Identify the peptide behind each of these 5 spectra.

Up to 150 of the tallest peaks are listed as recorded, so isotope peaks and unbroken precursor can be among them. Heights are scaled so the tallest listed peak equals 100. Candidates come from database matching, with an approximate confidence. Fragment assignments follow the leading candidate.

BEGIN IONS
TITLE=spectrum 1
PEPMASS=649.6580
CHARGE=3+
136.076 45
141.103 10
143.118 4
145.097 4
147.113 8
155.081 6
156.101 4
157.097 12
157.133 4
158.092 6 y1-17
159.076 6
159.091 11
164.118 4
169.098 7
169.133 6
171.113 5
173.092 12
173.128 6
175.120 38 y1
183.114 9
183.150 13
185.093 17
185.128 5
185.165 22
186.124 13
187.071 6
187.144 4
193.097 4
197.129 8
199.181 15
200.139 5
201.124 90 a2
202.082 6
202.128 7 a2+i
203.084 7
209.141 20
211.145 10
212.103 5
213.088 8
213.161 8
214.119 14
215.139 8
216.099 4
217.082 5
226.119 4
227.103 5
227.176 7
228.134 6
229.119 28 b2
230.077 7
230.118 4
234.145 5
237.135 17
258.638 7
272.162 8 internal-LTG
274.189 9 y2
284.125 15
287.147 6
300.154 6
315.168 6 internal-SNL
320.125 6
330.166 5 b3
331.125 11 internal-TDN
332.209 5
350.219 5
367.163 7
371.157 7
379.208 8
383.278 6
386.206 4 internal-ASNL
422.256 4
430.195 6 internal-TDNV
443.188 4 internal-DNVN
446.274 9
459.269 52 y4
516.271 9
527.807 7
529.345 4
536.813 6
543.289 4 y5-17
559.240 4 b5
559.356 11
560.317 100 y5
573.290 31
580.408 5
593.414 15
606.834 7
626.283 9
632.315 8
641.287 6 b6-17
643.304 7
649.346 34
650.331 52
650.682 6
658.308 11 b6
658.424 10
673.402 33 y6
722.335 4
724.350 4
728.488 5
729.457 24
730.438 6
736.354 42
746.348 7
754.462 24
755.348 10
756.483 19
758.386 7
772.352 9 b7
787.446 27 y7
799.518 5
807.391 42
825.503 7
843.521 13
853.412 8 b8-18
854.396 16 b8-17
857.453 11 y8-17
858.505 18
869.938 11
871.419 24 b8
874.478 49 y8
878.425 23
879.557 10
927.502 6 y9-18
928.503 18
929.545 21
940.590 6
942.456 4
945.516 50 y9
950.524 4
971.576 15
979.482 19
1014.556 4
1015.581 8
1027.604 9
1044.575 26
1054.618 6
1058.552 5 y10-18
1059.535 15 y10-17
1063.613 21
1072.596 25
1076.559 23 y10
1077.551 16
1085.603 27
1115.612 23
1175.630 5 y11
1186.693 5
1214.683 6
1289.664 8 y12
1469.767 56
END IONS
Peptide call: DLTDNVNVMASNLTGQVR
Match probability: 99%
Stretches of unproven order: D1-L2, D4-N5, G15-Q16

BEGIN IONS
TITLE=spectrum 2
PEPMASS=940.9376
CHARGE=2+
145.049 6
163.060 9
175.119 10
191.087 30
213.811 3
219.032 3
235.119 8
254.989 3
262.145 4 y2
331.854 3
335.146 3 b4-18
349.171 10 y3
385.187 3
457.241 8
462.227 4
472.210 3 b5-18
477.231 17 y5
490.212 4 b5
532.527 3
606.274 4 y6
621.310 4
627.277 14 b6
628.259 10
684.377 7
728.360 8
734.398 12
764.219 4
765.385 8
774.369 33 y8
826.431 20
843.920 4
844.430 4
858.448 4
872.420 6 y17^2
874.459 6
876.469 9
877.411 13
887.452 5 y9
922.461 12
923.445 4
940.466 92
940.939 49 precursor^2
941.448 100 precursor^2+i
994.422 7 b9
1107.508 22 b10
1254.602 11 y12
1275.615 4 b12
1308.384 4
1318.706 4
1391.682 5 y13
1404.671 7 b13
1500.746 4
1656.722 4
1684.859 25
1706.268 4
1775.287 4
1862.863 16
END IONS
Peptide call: HGGTHHGYFLPAEGASDK
Match probability: 90%
Stretches of unproven order: G2-H5, G7-F9, P11-A12, G14-A15, D17-K18

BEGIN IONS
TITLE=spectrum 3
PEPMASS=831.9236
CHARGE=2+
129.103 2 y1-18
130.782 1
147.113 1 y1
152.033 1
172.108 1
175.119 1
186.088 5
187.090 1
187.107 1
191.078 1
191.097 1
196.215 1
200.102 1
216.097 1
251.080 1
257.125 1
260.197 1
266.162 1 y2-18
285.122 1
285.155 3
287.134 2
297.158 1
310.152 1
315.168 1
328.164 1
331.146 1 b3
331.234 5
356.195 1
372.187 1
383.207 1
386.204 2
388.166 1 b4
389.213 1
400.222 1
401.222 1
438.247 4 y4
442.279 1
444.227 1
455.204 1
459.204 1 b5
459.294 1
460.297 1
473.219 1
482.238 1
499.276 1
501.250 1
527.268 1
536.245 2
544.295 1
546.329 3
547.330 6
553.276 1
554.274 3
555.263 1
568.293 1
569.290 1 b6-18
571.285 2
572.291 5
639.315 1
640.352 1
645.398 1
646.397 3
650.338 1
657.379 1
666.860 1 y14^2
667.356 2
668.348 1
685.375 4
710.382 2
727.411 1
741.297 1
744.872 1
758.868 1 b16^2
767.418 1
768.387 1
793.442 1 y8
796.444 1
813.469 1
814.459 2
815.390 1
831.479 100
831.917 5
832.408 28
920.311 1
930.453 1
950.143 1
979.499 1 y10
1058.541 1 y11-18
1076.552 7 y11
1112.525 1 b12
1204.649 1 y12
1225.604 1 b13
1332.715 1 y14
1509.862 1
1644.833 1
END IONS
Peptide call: MAQGAKPGEGGQLPGHK
Match probability: 99%
Stretches of unproven order: M1-Q3, G8-E9, G10-Q12, P14-H16

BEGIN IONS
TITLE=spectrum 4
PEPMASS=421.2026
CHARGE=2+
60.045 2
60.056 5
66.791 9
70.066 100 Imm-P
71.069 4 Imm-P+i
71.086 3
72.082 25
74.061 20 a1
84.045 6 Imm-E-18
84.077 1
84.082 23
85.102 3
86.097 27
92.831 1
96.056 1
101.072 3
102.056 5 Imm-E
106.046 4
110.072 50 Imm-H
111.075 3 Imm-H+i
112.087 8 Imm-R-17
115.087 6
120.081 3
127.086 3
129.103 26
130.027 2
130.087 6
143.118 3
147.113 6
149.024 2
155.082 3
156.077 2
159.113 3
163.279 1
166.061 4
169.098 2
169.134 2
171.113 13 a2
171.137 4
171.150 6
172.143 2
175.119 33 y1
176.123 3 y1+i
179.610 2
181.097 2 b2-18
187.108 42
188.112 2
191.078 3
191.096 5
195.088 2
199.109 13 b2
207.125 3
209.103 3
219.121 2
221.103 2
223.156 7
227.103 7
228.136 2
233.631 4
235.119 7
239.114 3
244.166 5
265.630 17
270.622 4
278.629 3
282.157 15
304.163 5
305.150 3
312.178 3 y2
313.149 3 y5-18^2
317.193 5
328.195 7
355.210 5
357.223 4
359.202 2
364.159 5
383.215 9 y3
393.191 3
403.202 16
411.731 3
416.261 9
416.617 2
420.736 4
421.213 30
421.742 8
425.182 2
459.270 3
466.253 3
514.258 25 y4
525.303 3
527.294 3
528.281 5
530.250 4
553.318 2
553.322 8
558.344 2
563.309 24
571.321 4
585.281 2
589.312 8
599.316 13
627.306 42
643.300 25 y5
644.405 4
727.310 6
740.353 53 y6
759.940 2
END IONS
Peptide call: TPEMAHR
Match probability: 99%
Stretches of unproven order: none

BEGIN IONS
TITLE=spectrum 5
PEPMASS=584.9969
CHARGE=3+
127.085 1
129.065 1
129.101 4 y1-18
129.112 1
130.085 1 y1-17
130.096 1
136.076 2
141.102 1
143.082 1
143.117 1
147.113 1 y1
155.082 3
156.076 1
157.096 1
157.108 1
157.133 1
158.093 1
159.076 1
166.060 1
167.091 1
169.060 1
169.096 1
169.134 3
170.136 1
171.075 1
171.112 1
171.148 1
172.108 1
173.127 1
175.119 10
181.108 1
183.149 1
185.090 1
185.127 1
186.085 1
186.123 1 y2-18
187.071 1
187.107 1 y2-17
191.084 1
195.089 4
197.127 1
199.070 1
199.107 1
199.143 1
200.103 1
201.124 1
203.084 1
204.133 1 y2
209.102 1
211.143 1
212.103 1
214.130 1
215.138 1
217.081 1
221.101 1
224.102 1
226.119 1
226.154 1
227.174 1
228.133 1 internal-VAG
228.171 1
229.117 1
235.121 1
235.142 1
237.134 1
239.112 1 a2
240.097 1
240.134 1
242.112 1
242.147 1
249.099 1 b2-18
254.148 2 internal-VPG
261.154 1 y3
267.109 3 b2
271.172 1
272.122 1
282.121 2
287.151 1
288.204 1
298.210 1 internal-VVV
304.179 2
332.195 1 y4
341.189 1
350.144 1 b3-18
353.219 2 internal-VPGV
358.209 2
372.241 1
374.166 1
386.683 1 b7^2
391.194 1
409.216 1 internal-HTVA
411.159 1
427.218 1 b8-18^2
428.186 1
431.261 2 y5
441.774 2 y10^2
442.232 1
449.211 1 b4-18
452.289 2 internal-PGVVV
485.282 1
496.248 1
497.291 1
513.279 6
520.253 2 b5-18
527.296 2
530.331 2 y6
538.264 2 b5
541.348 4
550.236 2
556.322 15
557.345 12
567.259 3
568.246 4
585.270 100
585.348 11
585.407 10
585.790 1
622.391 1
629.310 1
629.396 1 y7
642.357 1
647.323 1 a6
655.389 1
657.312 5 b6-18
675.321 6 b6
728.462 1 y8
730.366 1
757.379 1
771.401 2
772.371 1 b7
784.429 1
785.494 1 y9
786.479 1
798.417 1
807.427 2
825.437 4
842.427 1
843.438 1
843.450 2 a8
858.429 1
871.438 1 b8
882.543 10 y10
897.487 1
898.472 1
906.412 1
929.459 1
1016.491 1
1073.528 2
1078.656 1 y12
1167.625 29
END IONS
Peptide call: EHTVAHPVPGVVVVAGGK
Match probability: 99%
Stretches of unproven order: E1-H2, T3-A5

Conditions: The sample was obtained from Streptomyces rimosus subsp. rimosus. Glass-bead lysis in ammonium bicarbonate, trifluoroethanol, DTT/iodoacetamide, trypsin digestion, SepPak cleanup; nanoLC C18 67 min gradient on Q Exactive Plus, data-dependent top 10 HCD; MaxQuant label-free quantification. Digestion enzyme: trypsin. Fragment m/z values are singly charged equivalents where a charge could be assigned, and as recorded otherwise.